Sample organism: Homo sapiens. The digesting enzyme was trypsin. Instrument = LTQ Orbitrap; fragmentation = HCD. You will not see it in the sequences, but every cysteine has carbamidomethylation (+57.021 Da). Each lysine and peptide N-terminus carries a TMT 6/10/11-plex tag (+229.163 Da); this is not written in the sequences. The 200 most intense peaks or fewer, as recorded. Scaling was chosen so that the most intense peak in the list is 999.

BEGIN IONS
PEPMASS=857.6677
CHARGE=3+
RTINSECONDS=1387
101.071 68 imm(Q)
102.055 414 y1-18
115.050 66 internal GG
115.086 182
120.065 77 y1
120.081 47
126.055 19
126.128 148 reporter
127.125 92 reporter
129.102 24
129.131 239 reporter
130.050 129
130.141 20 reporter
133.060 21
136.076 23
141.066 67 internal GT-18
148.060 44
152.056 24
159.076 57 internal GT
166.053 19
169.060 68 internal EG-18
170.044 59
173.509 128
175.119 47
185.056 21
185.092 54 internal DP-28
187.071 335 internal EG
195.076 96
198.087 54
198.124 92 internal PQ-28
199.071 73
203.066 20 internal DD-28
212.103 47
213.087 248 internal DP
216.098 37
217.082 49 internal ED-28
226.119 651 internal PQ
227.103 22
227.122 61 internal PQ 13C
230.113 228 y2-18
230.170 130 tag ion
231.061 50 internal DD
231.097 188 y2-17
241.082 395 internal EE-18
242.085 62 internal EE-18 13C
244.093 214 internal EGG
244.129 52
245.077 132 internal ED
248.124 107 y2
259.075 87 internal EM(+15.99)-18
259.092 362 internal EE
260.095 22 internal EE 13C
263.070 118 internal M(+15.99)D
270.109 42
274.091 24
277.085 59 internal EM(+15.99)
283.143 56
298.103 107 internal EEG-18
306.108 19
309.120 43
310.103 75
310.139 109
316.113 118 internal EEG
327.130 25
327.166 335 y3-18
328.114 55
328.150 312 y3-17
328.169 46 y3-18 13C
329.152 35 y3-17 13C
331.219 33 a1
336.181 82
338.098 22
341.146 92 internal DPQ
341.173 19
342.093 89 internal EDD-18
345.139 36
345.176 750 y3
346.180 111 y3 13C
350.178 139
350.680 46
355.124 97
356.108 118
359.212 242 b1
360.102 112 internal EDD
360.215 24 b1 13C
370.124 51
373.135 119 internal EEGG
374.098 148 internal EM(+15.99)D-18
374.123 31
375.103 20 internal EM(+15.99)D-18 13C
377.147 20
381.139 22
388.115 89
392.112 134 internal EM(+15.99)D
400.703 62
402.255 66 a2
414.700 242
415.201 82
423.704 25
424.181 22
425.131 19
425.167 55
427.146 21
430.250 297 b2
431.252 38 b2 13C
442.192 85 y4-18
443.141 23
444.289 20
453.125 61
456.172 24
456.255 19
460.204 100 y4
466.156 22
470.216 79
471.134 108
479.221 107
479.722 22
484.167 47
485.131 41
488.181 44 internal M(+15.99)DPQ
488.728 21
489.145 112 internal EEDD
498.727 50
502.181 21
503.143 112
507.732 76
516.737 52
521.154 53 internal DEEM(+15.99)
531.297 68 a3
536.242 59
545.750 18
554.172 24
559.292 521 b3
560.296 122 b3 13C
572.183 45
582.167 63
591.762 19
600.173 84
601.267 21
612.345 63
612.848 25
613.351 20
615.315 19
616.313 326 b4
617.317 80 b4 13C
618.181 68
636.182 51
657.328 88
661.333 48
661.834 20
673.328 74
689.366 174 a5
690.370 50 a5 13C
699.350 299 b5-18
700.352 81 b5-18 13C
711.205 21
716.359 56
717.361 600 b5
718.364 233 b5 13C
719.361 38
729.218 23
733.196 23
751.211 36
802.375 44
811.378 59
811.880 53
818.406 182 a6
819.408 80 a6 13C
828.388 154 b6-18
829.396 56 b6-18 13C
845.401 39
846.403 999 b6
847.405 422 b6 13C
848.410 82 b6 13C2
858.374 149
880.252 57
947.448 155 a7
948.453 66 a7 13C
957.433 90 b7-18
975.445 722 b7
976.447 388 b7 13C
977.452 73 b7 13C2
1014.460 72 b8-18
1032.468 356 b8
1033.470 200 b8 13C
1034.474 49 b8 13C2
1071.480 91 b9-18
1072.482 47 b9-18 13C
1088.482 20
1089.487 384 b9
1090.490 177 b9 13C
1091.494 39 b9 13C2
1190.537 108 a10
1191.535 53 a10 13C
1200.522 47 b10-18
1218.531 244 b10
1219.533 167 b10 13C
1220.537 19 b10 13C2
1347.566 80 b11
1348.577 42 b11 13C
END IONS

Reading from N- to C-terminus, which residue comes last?
Threonine [T].

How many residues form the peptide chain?
It has 21 residues.

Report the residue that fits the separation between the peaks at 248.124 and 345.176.
A residue mass of 97.053, that of proline (P), matches the observed gap of 97.052.

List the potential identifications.
EAEGTEEGGEEEDDEEM(+15.99)DPQT
Match probability: 0.99

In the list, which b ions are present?
b1, b2, b3, b4, b5, b6, b7, b8, b9, b10 and b11.

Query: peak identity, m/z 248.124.
The peak at m/z 248.124 is y2: the last 2 residues (QT), charge 1+.

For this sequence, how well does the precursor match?
The m/z calculates to 857.6677, so the error is 0.0 ppm.

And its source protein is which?
Neurosecretory protein VGF (VGF, O15240), residues 431 to 451.